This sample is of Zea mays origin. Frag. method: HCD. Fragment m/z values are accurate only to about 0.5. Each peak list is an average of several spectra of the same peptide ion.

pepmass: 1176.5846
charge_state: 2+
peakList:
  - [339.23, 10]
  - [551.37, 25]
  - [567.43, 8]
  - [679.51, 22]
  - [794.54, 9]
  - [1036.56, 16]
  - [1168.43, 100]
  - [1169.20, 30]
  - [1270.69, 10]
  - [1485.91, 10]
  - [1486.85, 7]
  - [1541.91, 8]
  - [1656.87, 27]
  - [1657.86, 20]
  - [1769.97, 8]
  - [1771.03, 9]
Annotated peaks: y(5) at 679.51; y(6) at 794.54; y(12) at 1485.91; b(3)-NH3 at 339.23; b(5)-NH3 at 551.37; b(9)-NH3 at 1036.56; b(11)-NH3 at 1270.69; b(14)-NH3 at 1541.91; b(15)-NH3 at 1656.87; b(16)-NH3 at 1769.97; y(12) isotope at 1486.85; b(15)-NH3 isotope at 1657.86; b(16)-NH3 isotope at 1771.03
ID: QARPDLADWYASLADLYQQK, 0.60